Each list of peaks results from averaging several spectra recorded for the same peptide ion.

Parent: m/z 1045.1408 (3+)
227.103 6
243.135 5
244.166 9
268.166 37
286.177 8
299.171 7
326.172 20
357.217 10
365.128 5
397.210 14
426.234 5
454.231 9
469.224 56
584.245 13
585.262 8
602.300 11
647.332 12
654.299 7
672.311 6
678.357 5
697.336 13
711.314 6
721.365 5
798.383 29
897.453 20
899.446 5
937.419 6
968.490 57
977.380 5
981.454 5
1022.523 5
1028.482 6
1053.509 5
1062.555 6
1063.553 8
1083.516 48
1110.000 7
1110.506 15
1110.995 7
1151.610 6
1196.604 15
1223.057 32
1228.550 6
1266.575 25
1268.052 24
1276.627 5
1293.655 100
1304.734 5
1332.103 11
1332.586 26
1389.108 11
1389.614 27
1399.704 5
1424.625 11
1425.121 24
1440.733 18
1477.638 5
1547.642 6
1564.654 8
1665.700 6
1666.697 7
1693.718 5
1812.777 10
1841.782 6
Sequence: ATIANMSPEYGATC(+57.02)GFFPIDAVTLDYMR with a sodium ion in place of a proton (+21.982 Da) (unlocalised)
Conf.: 99%
From protein: Aconitate hydratase A (acnA, P25516)
Residues: 301-328
Organism: Escherichia coli
Marked peaks:
227.103 6 n/a
243.135 5 n/a
244.166 9 n/a
268.166 37 b_3-H2O
286.177 8 b_3
299.171 7 internal-IAN
326.172 20 internal-PID
357.217 10 b_4
365.128 5 internal-C(+57.02)GF
397.210 14 internal-PIDA
426.234 5 n/a
454.231 9 b_5-NH3
469.224 56 y_3
584.245 13 y_4
585.262 8 b_6-NH3
602.300 11 b_6
647.332 12 y_11++
654.299 7 n/a
672.311 6 b_7-NH3
678.357 5 n/a
697.336 13 y_5
711.314 6 n/a
721.365 5 n/a
798.383 29 y_6
897.453 20 y_7
899.446 5 n/a
937.419 6 b_9
968.490 57 y_8
977.380 5 n/a
981.454 5 n/a
1022.523 5 n/a
1028.482 6 n/a
1053.509 5 n/a
1062.555 6 n/a
1063.553 8 n/a
1083.516 48 y_9
1110.000 7 n/a
1110.506 15 n/a
1110.995 7 n/a
1151.610 6 n/a
1196.604 15 y_10
1223.057 32 y_21++
1228.550 6 b_12
1266.575 25 y_22++
1268.052 24 n/a
1276.627 5 y_11-NH3
1293.655 100 y_11
1304.734 5 n/a
1332.103 11 y_23++
1332.586 26 y_23++ 13C
1389.108 11 y_24++
1389.614 27 y_24++ 13C
1399.704 5 n/a
1424.625 11 y_25++
1425.121 24 y_25++ 13C
1440.733 18 y_12
1477.638 5 n/a
1547.642 6 n/a
1564.654 8 n/a
1665.700 6 a_16
1666.697 7 a_16 13C
1693.718 5 b_16
1812.777 10 n/a
1841.782 6 n/a

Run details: Sample from Escherichia coli. Fragmentation was done with HCD.